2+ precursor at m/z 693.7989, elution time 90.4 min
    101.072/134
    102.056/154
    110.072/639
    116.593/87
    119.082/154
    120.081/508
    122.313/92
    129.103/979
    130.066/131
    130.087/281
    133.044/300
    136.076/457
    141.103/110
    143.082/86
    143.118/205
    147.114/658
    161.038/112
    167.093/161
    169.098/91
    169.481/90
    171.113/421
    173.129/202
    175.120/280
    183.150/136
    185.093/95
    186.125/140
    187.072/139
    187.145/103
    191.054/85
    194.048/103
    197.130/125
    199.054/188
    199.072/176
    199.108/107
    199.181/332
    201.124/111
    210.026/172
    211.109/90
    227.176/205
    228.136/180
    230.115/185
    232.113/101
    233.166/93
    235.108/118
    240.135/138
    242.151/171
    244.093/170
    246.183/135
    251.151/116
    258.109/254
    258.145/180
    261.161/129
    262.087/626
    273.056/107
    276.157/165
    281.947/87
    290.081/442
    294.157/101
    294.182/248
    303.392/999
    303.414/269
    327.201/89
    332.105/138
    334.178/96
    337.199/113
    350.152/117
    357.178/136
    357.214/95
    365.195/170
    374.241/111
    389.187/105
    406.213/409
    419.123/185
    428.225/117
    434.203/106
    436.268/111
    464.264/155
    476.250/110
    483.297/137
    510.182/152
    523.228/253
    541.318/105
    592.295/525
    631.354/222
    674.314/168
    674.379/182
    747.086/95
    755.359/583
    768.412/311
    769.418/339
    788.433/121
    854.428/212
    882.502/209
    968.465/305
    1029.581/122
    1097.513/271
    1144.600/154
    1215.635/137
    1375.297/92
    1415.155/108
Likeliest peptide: C[Carbamidomethyl]EENVYWC[Carbamidomethyl]VK 99%
Chemical formula: C60H87N15O19S2
Theoretical neutral mass: 1385.5744 Da
Error: +6.4 ppm
Matched intensity: 33%
Cleavages seen: 8 of 9
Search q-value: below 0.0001
Protein match: Mitochondrial inner membrane protease ATP23 (Dmel\CG5131, Q9VJD0)
Position in protein: 89-98
Organism: Drosophila melanogaster
Measured neutral mass: 1385.583 Da
Fragment matches:
102.056 → imm E
129.103 → y1-H2O
130.087 → y1-NH3
133.044 → a1
136.076 → imm Y
147.114 → y1
246.183 → y2
262.087 → a2
290.081 → b2
389.187 → y3-NH3
406.213 → y3
419.123 → b3
510.182 → internal YWC[Carbamidomethyl]
592.295 → y4
755.359 → y5
854.428 → y6
968.465 → y7
1097.513 → y8

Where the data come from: Derived from Drosophila melanogaster. Peptides were generated by digestion with trypsin. Ion dissociation was performed by HCD.